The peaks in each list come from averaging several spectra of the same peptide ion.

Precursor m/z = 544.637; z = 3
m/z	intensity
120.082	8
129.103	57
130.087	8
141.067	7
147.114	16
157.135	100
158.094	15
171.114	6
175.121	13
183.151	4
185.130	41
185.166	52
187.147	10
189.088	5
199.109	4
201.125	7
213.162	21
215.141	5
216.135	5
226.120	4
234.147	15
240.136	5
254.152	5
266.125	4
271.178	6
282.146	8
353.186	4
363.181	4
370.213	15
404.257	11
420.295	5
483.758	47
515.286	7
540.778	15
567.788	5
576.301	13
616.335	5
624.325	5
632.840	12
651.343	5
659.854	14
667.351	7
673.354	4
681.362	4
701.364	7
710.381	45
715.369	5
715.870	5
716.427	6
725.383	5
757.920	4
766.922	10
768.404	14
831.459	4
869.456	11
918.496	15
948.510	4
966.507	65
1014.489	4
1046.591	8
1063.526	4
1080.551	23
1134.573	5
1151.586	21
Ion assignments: 129.10 y1-H2O | 130.09 y1-NH3 | 147.11 y1 | 185.17 a2 | 213.16 b2 | 216.14 y2-H2O | 234.15 y2 | 370.21 int ALQG | 404.26 y4 | 515.29 y5-NH3 | 616.34 y12++ | 651.34 y13-NH3++ | 659.85 y13++ | 710.38 y14++ | 716.43 y7 | 757.92 y15-H2O++ | 766.92 y15++ | 831.46 y8 | 918.50 y9 | 1046.59 y10
Hits:
#1 VLTSGQKSDALQGLSK 0.99
PTMs: none; Backbone bonds with an ion: 11 of 15; Stretches of unproven order: G5-Q6, A10-Q12, G13-L14

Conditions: The biological material was derived from Escherichia coli. Dissociation method: HCD.